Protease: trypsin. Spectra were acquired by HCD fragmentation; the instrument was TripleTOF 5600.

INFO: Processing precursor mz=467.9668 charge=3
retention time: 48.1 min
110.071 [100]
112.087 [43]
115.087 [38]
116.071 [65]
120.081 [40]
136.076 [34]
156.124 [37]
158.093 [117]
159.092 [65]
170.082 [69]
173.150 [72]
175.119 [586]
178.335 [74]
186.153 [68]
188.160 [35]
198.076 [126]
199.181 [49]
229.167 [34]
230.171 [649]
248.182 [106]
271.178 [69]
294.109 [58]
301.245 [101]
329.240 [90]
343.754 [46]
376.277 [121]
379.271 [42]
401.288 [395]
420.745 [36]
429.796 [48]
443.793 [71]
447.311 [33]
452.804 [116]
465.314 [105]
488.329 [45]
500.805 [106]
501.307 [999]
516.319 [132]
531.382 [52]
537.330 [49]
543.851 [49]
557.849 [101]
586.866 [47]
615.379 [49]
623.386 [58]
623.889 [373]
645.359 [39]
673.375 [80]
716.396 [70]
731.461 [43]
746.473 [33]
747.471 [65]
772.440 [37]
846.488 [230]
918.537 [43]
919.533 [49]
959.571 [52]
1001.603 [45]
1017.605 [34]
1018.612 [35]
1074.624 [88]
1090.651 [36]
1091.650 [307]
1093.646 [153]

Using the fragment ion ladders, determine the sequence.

The precursor at m/z 467.9668, charge 3+, has a neutral mass of 1400.879 Da.

For the y series, read from the C-terminus and start from water plus a proton (19.018):
y1 175.119: +156.101 = R
y3 401.288: +226.169 = maybe L/I + L/I
y4 516.319: +115.031 = D
y5 645.359: +129.040 = E
y6 716.396: +71.037 = A
Step from the final y ion to the whole peptide (MH+): 685.49 = tentatively K(+229.16) + V, after taking off the terminal +229.16, order unknown

b series, read from the N-terminus, beginning at a proton (1.007):
b1 329.240: +328.233 = V with the terminal +229.16
b? 1001.603: +672.363 = residues left unassigned
Step from the final b ion to the whole peptide (MH+ - H2O): 382.27 = residues left unassigned

Joining the ladders at b 329.240 and y 716.396: 357.26 = K(+229.16)

Result: (+229.16)-VK(+229.16)AED<gap 226.169>R, incomplete where a mass is shown.

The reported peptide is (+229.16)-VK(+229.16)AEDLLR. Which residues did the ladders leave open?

The gap of 226.169 is LL, calculated 226.168.
The peptide's calculated mass is 1400.876 Da.

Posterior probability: 99%
Annotation:
175.12  y1+
401.29  y3+
516.32  y4+
645.36  y5+
716.40  y6+
537.33  y7++
329.24  b1+
343.75  b2++
379.27  b3++
443.79  b4++
1001.60  b5+
501.31  b5++
557.85  b6++
158.09  y1-NH3+
271.18  y2-NH3+
301.25  a1+
673.38  K(+229.16)AED internal
112.09  immonium R-NH3
230.17  intact tag